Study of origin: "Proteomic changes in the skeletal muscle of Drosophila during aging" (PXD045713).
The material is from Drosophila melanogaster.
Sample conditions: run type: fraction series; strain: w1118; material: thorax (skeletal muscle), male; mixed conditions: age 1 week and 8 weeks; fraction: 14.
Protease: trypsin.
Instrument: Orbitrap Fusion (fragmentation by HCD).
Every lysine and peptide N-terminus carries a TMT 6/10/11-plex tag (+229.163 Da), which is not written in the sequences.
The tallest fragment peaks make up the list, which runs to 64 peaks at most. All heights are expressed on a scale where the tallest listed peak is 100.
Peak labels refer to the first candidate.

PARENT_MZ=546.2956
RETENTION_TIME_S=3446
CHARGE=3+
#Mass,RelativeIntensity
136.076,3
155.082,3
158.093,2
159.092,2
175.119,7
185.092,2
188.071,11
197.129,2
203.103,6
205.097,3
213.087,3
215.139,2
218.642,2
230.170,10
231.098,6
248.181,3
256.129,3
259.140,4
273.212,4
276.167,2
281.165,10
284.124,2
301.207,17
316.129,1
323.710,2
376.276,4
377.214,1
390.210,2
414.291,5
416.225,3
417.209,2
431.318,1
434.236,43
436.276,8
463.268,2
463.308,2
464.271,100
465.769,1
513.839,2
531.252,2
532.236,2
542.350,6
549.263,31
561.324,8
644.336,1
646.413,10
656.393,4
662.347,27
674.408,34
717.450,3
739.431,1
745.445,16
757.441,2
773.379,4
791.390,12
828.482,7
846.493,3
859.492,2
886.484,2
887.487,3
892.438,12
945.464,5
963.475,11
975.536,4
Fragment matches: {"175.12": "y1", "276.17": "y2", "377.21": "y3", "434.24": "y4", "549.26": "y5", "662.35": "y6", "791.39": "y7", "892.44": "y8", "963.48": "y9", "301.21": "b1", "464.27": "b2", "561.32": "b3", "674.41": "b4", "745.45": "b5", "846.49": "b6", "975.54": "b7", "158.09": "y1-NH3", "259.14": "y2-NH3", "416.23": "y4-H2O", "417.21": "y4-NH3", "531.25": "y5-H2O", "532.24": "y5-NH3", "644.34": "y6-H2O", "773.38": "y7-H2O", "945.46": "y9-H2O", "656.39": "b4-H2O", "828.48": "b6-H2O", "273.21": "a1", "436.28": "a2", "646.41": "a4", "717.45": "a5", "185.09": "internal-TT-H2O", "203.10": "internal-TT", "213.09": "internal-TE-H2O", "231.10": "internal-TE", "136.08": "imm(Y)", "230.17": "intact tag"}
Best match: AYPIATEIDGTTR
Match probability: 99%
Formula: C69[13C]4H118N17[15N]O24 | Precursor error: -1.3 ppm | Share of listed intensity explained: 83% | Measured neutral mass: 1635.865 Da | Stretches of unproven order: none